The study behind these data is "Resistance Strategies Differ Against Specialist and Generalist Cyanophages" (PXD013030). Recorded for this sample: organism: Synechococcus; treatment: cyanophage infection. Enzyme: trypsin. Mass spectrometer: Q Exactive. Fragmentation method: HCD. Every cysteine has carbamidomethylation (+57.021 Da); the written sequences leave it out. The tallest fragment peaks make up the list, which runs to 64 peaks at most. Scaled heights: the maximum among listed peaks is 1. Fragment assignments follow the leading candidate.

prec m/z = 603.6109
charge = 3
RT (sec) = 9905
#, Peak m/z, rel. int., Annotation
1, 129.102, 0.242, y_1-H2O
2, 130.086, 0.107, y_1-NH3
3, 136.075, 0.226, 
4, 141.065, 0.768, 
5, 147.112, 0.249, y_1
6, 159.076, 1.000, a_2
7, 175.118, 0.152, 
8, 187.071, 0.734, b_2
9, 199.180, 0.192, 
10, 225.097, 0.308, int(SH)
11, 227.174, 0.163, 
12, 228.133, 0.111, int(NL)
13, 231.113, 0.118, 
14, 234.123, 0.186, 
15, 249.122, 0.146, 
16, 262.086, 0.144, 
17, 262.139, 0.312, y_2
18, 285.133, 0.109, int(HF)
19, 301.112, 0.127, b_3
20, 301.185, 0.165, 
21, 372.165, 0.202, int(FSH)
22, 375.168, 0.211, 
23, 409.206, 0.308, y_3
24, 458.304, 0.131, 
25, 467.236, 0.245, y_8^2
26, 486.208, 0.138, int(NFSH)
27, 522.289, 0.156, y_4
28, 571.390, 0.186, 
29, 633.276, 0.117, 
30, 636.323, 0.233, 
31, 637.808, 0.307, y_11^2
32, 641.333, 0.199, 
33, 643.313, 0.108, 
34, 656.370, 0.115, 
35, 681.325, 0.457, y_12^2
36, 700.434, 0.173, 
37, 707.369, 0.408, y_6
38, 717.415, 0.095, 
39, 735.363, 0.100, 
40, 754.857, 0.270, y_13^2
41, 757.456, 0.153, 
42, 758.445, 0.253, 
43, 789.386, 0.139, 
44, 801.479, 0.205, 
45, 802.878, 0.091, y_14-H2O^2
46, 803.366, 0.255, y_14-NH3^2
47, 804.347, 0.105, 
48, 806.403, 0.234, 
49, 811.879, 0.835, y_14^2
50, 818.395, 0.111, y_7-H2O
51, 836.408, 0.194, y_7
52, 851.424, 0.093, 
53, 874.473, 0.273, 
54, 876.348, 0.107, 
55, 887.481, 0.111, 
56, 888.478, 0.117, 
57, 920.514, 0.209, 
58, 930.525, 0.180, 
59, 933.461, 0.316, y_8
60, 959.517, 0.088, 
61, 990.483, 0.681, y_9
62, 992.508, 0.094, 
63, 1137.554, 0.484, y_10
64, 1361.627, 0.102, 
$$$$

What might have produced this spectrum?
GENFSHFGPEANLFDK - near certain, 99%

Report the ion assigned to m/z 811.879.
m/z 811.879 is identified as y_14^2, representing the last 14 residues (NFSHFGPEANLFDK), charge 2+.